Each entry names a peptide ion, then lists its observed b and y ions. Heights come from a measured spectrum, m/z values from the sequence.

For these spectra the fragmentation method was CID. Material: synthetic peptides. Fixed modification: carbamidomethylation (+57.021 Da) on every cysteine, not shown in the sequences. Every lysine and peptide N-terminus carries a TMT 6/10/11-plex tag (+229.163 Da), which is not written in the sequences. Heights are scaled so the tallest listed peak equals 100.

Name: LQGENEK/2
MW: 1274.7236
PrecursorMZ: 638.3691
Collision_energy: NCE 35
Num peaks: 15
343.254 72 b1
374.706 4 y4 2+
376.276 81 y1
403.216 1 y5 2+
467.246 8 y6 2+
471.313 66 b2
505.318 25 y2
528.334 18 b3
619.361 69 y3
657.377 48 b4
748.404 16 y4
771.420 21 b5
805.425 100 y5
900.462 62 b6
933.484 81 y6

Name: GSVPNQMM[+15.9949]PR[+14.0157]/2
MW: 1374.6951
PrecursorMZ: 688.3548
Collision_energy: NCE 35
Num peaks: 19
286.187 9 y2
287.192 15 b1
346.665 10 y5 2+
374.224 33 b2
403.686 1 y6 2+
433.223 3 y3
473.292 100 b3
501.747 2 y8 2+
545.263 3 y9 2+
564.263 4 y4
570.345 3 b4
806.365 2 y6
812.446 16 b6
903.418 96 y7
943.487 21 b7
1002.486 8 y8
1089.518 6 y9
1090.522 36 b8
1187.575 8 b9

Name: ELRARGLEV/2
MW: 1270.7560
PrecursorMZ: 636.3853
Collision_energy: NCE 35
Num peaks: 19
359.213 29 b1
360.213 4 y3
400.741 2 y7 2+
417.234 2 y4
428.272 33 b5 2+
456.782 4 b6 2+
457.283 69 y8 2+
472.297 5 b2
513.325 32 b7 2+
573.336 5 y5
577.846 99 b8 2+
628.398 100 b3
644.373 11 y6
699.435 3 b4
800.474 2 y7
855.536 1 b5
912.558 3 b6
913.558 25 y8
1025.642 3 b7

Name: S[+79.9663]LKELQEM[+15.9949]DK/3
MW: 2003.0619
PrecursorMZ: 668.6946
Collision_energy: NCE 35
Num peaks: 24
376.276 79 y1
384.194 2 y4 2+
397.169 17 b1
434.259 30 b3 2+
448.223 1 y5 2+
491.303 21 y2
498.780 68 b4 2+
504.765 1 y6 2+
555.322 58 b5 2+
569.287 2 y7 2+
619.352 100 b6 2+
638.338 46 y3
683.873 47 b7 2+
747.916 31 y8 2+
757.391 15 b8 2+
767.381 48 y4
804.458 45 y9 2+
814.904 45 b9 2+
867.510 52 b3
895.439 20 y5
996.553 2 b4
1008.523 21 y6
1109.637 4 b5
1137.566 9 y7

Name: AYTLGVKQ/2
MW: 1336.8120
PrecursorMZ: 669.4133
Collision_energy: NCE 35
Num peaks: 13
301.207 18 b1
437.782 1 y6 2+
464.271 20 b2
504.334 23 y2
519.313 2 y7 2+
565.318 20 b3
596.379 100 b7 2+
678.402 10 b4
735.424 15 b5
773.508 17 y5
834.492 17 b6
874.556 22 y6
1037.619 24 y7

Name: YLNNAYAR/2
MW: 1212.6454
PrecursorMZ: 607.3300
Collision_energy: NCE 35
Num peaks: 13
175.119 12 y1
393.234 58 b1
409.219 8 y3
480.257 12 y4
506.318 42 b2
594.299 25 y5
620.361 21 b3
708.342 38 y6
734.403 38 b4
805.441 100 b5
821.426 75 y7
968.504 62 b6
1039.541 67 b7

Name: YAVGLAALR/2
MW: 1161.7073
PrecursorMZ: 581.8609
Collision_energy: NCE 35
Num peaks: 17
175.119 18 y1
272.184 1 y5 2+
288.203 3 y2
359.240 5 y3
393.234 40 b1
430.277 7 y4
464.271 49 b2
543.361 6 y5
563.339 36 b3
600.383 53 y6
620.361 36 b4
699.451 43 y7
733.445 54 b5
770.488 91 y8
804.482 59 b6
875.519 100 b7
988.603 46 b8

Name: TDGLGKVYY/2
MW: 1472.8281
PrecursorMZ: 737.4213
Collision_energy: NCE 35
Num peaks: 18
331.218 8 b1
345.145 1 y2
429.750 1 y5 2+
446.245 100 b2
503.266 5 b3
514.803 1 y7 2+
515.818 24 b6 2+
565.353 66 b7 2+
616.350 8 b4
646.884 99 b8 2+
673.372 3 b5
801.471 5 y4
858.492 15 y5
971.576 3 y6
1028.598 88 y7
1030.630 11 b6
1129.698 1 b7
1143.625 11 y8

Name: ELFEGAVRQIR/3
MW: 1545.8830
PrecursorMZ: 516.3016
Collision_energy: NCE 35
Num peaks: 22
175.119 12 y1
288.203 4 y2
336.219 2 y5 2+
359.213 10 b1
371.738 2 y6 2+
400.248 100 y7 2+
416.262 11 y3
464.770 2 y8 2+
472.297 24 b2
538.304 6 y9 2+
566.322 17 b8 2+
572.363 1 y4
594.846 14 y10 2+
619.365 26 b3
630.351 35 b9 2+
671.431 1 y5
686.893 42 b10 2+
748.408 45 b4
799.490 2 y7
805.429 12 b5
876.466 11 b6
975.535 2 b7